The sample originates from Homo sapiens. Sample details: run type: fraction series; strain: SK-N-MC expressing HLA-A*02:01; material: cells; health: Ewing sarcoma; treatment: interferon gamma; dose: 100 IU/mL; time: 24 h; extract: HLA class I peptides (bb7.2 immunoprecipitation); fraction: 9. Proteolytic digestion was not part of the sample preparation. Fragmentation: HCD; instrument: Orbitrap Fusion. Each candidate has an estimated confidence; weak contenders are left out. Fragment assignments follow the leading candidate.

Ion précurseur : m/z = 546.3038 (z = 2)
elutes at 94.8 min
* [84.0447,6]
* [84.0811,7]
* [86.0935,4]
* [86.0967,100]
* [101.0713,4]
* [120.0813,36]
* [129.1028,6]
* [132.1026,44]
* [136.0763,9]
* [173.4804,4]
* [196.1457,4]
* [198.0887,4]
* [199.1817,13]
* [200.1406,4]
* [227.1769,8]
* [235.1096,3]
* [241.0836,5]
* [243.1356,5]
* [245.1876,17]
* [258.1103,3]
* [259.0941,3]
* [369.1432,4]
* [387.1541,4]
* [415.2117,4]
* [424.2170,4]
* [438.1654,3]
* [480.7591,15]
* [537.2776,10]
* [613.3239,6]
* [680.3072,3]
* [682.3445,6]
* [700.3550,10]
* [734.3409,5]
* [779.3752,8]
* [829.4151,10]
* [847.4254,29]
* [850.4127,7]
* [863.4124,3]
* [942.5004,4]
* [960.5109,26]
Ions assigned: 132.1026 y1 +L, 245.1876 y2 +L, 243.1356 b2 +LE, 613.3239 b5 +ELQ, 700.3550 b6 +S, 847.4254 b7 +F, 960.5109 b8 +L, 227.1769 y2-H2O, 682.3445 b6-H2O, 829.4151 b7-H2O, 942.5004 b8-H2O, 235.1096 int SF, 241.0836 int EE-H2O, 259.0941 int EE, 84.0447 Imm-E-H2O, 86.0967 Imm-L/I, 101.0713 Imm-Q, 120.0813 Imm-F
Proposed sequence: LEELQSFLL - uncertain, 55%; alternatively IIEEQSFLL - outside chance, 30%
Neutral mass: 1090.593 Da